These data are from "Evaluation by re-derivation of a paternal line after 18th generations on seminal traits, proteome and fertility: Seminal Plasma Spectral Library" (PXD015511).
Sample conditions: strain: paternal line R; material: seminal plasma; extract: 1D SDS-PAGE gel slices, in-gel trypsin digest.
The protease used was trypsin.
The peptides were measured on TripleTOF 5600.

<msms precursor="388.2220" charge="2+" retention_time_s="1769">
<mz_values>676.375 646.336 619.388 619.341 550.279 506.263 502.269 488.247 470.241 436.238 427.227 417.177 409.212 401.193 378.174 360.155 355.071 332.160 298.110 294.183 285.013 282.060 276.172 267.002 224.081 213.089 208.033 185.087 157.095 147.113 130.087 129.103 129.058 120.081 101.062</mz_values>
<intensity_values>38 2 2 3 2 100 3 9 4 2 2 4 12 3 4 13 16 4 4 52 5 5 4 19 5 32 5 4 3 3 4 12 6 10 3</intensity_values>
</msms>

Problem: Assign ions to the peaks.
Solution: 147.113 (y1), 294.183 (y2), 409.212 (y3), 506.263 (y4), 619.341 (y5), 676.375 (y6), 157.095 (b2), 130.087 (y1-NH3), 276.172 (y2-H2O), 488.247 (y4-H2O), 129.103 (a2), 213.089 (internal PD), 360.155 (internal PDF), 120.081 (imm(F))

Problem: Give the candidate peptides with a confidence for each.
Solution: VGIPDFK (0.99)

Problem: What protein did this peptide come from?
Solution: Carboxypeptidase M (CPM, G1U245), residues 78 to 84 (not unique: other genes encoding it, 1).